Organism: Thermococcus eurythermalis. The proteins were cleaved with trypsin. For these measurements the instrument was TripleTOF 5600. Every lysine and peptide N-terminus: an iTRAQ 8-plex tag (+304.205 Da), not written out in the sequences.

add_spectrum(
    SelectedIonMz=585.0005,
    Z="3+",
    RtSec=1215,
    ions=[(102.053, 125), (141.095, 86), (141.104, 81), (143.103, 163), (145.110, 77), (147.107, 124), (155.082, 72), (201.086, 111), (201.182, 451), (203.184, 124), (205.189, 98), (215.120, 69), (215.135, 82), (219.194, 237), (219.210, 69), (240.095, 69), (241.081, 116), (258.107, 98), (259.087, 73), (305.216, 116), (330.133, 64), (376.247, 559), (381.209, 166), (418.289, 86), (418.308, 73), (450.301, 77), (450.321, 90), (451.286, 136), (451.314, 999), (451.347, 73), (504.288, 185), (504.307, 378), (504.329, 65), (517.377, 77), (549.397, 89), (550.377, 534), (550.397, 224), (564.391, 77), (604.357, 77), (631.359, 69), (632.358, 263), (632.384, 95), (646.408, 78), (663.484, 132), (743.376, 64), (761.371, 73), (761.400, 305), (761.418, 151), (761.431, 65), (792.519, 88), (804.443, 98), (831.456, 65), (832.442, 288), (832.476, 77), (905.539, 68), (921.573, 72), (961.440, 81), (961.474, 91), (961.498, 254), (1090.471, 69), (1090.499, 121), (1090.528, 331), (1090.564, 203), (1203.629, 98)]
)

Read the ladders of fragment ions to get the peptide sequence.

Neutral precursor mass: 1751.980 Da, from m/z 585.0005 at charge 3+.

y series, read from the C-terminus, beginning at water plus a proton (19.018):
y1 451.314: +432.296 = K(+304.21)
y2 550.377: +99.063 = V
y4 792.519: +242.142 = maybe E + L/I; order not shown
y5 921.573: +129.054 = E
From the end of the y ladder to the whole peptide (MH+): 831.41 = a gap that this step does not resolve

b ladder, read from the N-terminal end, beginning with a proton (1.007):
b1 376.247: +375.240 = A with the terminal +304.21
b2 504.307: +128.060 = Q
b3 632.358: +128.051 = Q
b4 761.418: +129.060 = E
b5 832.442: +71.024 = A
b6 961.498: +129.056 = E
b7 1090.528: +129.030 = E
b8 1203.629: +113.101 = L/I
What is left from the last b ion to MH+ less water: 531.35 = a gap that this step does not resolve

The match is the peptide AQQEAEELVK. Its calculated mass is 1751.988 Da. Note that the steps do not separate L from I.

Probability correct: 99%
Peak labels:
102.053  imm. E
201.086  int EA
240.095  int QE-H2O
241.081  int EE-H2O
258.107  int QE
259.087  int EE
305.216  intact tag
330.133  int EAE
376.247  b1
451.314  y1
504.307  b2
550.377  y2
604.357  a3
632.358  b3
663.484  y3
743.376  b4-H2O
761.418  b4
792.519  y4
804.443  a5
832.442  b5
921.573  y5
961.498  b6
1090.528  b7
1203.629  b8